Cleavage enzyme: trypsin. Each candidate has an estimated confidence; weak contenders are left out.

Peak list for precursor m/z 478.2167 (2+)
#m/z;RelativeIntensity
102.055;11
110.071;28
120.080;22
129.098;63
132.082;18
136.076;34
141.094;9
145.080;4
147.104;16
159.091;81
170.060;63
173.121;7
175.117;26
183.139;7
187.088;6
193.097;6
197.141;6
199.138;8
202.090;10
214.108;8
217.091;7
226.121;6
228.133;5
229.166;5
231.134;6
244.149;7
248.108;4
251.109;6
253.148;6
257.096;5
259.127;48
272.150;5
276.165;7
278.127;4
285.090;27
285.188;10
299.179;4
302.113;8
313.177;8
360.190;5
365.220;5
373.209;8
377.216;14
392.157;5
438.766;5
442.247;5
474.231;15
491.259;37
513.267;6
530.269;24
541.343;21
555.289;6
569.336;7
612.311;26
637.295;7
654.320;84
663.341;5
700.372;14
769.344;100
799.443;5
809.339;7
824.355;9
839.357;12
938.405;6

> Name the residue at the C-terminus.
That is arginine (R).

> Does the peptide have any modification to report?
No modification to report.

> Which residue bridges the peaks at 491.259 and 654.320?
It works out to 163.061, which fits tyrosine (Y) (residue mass 163.063).

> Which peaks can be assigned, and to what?
136.076: immonium Y
159.091: immonium W
175.117: y1+
276.165: y2+
302.113: b2+
360.190: y3-NH3+
377.216: y3+
474.231: y4-NH3+
491.259: y4+
637.295: y5-NH3+
654.320: y5+
769.344: y6+

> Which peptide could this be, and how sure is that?
WDYNTTR (confidence 99%)